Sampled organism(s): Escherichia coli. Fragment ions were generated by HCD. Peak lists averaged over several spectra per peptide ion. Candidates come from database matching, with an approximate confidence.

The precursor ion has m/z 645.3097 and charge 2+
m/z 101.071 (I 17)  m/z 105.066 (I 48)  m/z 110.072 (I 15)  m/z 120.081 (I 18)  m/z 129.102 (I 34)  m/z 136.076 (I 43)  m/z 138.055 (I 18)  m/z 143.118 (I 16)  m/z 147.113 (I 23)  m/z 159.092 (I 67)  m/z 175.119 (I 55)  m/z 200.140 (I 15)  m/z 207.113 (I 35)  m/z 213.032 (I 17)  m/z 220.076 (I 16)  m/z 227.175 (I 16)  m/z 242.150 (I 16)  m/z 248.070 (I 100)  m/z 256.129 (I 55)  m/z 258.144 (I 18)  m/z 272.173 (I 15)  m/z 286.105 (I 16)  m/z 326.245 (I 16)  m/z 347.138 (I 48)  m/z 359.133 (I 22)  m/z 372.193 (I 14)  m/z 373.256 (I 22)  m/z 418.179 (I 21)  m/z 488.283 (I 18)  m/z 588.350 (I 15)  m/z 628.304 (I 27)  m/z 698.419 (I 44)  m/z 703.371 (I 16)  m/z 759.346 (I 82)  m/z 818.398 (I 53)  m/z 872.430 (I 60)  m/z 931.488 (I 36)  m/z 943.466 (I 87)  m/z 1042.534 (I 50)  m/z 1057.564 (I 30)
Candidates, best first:
#1 N(+0.98)GWLDDEGVKR, probability 0.99
Modified residues: deamidation on N1; Molecular formula: C55H84N16O20; Explained intensity: 20%; Protein match: Glucose-1-phosphate thymidylyltransferase 2 (rffH, P61887); Protein's organism: Escherichia coli
Peak assignments: imm. W at 159.092 | y1 at 175.119 | b3 at 359.133 | y5 at 588.350 | y6 at 703.371 | y7 at 818.398 | y8 at 931.488